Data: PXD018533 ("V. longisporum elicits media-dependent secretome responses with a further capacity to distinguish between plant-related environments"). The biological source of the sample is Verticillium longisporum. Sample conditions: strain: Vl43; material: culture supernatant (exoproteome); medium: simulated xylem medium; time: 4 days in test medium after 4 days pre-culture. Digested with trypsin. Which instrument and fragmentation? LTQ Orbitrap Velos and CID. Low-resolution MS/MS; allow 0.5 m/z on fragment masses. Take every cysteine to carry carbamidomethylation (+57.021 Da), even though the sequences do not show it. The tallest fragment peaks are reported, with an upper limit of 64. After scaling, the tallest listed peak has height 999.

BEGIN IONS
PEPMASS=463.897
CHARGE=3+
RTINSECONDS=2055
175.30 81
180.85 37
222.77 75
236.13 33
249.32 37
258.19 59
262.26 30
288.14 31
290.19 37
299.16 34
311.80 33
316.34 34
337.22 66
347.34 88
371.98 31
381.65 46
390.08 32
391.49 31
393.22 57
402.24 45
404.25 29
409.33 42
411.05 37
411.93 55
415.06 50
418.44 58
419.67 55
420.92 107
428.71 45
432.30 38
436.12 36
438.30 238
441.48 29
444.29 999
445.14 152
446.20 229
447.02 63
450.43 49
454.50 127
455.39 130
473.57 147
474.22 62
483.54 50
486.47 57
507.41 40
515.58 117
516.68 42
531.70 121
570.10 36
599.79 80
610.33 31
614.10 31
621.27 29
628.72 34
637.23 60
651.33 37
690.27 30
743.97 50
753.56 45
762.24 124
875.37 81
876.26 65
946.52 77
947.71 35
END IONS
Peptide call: ANADLYNLAPGDR [99%]
Mods: none | Calculated mass: 1388.6684 Da | Backbone bonds with an ion: 6 of 12 | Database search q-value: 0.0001 | Order taken from the database: A1-N7
Fragment assignments: 175.30 (y1) | 290.19 (y2) | 347.34 (y3) | 438.30 (b8++) | 444.29 (y4) | 445.14 (y4 isotope) | 473.57 (b9++) | 515.58 (y5) | 516.68 (y5 isotope) | 762.24 (b7) | 875.37 (b8) | 946.52 (b9) | 947.71 (b9 isotope)